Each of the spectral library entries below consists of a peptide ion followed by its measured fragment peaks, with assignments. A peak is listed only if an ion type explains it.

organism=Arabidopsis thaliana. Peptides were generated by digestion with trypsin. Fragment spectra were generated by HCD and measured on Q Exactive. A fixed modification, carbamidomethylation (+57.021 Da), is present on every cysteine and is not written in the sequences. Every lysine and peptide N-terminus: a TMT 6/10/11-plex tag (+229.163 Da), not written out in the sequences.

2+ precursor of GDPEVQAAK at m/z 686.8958
227.102	3	int(PE)
230.170	27	cleaved tag
259.195	1	a1
287.191	6	b1
326.171	2	int(PEV)
376.275	17	y1
402.218	100	b2
447.312	14	y2
454.231	2	int(PEVQ)
499.272	1	b3
518.348	16	y3
596.299	2	int(PEVQAA)
600.318	5	a4
628.313	18	b4
646.409	17	y4
677.891	4	p-H2O++
678.388	7	p-NH3++
699.387	5	a5
727.382	12	b5
745.478	10	y5
827.445	3	a6
855.440	13	b6
874.513	2	y6
898.479	1	a7
926.479	12	b7
953.560	2	y7-H2O
954.556	2	y7-NH3
971.571	78	y7
997.517	7	b8
1086.592	4	y8
ID confidence: almost certain, 99%

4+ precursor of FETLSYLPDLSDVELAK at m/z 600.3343
136.076	63	imm(Y)
185.092	7	int(PD-CO)
201.123	3	int(LS)
213.087	39	int(PD)
215.139	2	int(TL)
223.107	4	int(SY-CO)
224.158	4	y2++
229.118	5	int(DL)
230.170	11	cleaved tag
251.102	2	int(SY)
280.701	3	y3++
316.151	4	int(DLS)
326.170	19	int(LPD)
376.275	61	y1
431.178	5	int(DLSD)
447.312	100	y2
506.281	10	b2
528.229	38	int(PDLSD)
560.396	47	y3
589.315	6	b3-H2O
607.329	30	b3
627.296	8	int(PDLSDV)
658.369	6	y10++
671.432	5	y4-H2O
689.439	40	y4
692.419	3	a4
702.403	3	b4-H2O
720.414	25	b4
779.446	4	a5
789.430	62	b5-H2O
807.445	64	b5
903.540	11	y6
942.512	11	a6
952.497	33	b6-H2O
970.507	50	b6
990.568	14	y7
1083.591	35	b7
1218.685	3	y9
1295.670	3	b9
ID confidence: almost certain, 99%

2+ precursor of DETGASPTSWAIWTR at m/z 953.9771
159.091	51	imm(W)
175.119	50	y1
230.170	51	cleaved tag
259.139	17	y2-NH3
276.165	14	y2
345.196	76	b1
445.218	28	y3-NH3
446.245	35	a2
462.244	30	y3
474.240	74	b2
543.253	7	int(PTSWA)
547.291	14	a3
557.284	7	b3-H2O
575.279	34	b3
632.308	37	b4
646.366	15	y5
675.347	26	a5
703.344	71	b5
772.364	18	b6-H2O
790.377	100	b6
832.448	11	y6
919.480	15	y7
944.971	65	p-H2O++
988.480	27	b8
1020.525	9	y8
1057.501	33	b9-H2O
1075.507	38	b9
1117.578	82	y9
1204.606	48	y10
1233.597	9	a10
1243.574	7	b10-H2O
1261.591	16	b10
1275.645	17	y11
1433.716	47	y13
1445.712	27	b12
1562.756	40	y14
ID confidence: almost certain, 99%